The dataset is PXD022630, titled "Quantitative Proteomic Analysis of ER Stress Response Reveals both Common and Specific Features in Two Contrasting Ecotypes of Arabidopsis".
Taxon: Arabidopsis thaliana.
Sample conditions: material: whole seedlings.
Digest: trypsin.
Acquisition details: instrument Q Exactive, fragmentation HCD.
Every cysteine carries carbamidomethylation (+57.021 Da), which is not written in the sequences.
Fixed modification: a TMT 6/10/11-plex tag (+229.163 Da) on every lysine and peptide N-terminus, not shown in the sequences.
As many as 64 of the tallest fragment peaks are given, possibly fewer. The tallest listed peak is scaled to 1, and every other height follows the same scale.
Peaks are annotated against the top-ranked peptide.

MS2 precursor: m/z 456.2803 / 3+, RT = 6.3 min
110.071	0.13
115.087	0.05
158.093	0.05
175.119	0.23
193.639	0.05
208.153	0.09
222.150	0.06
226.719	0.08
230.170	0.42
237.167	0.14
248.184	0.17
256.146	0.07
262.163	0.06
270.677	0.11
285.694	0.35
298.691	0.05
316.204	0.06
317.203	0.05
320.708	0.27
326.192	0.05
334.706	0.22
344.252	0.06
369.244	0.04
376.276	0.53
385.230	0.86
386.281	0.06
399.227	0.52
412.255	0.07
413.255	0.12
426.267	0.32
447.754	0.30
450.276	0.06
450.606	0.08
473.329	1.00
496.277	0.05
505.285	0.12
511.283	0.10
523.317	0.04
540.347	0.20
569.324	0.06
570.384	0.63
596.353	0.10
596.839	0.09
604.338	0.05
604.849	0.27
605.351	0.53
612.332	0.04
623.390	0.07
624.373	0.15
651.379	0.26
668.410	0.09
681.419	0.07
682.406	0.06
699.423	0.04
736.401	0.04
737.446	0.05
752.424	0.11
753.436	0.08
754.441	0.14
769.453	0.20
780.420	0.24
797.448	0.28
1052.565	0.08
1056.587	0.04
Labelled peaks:
- y(1)+, 376.276
- y(2)+, 473.329
- y(2)++, 237.167
- y(3)+, 570.384
- y(3)++, 285.694
- y(4)+, 699.423
- b(1)++, 193.639
- b(2)++, 222.150
- b(3)+, 540.347
- b(3)++, 270.677
- b(4)+, 668.410
- b(4)++, 334.706
- b(5)+, 797.448
- b(5)++, 399.227
- b(6)++, 447.754
- b(7)++, 496.277
- y(4)-H2O+, 681.419
- b(2)-NH3+, 426.267
- b(3)-NH3+, 523.317
- b(3)-NH3++, 262.163
- b(4)-NH3+, 651.379
- b(4)-NH3++, 326.192
- b(5)-NH3+, 780.420
- a(5)+, 769.453
- prec-H2O+++, 450.276
- prec-NH3+++, 450.606
- tag ion, 230.170
Assignment: RGPQEPPK
Posterior probability: 90%
Modifications: only the fixed ones | Chemical formula: C55[13C]8H105N15[15N]2O16 | Monoisotopic mass: 1365.8134 Da | Precursor error: +4.1 ppm | Intensity explained: 58% | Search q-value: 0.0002 | Measured neutral mass: 1365.819 Da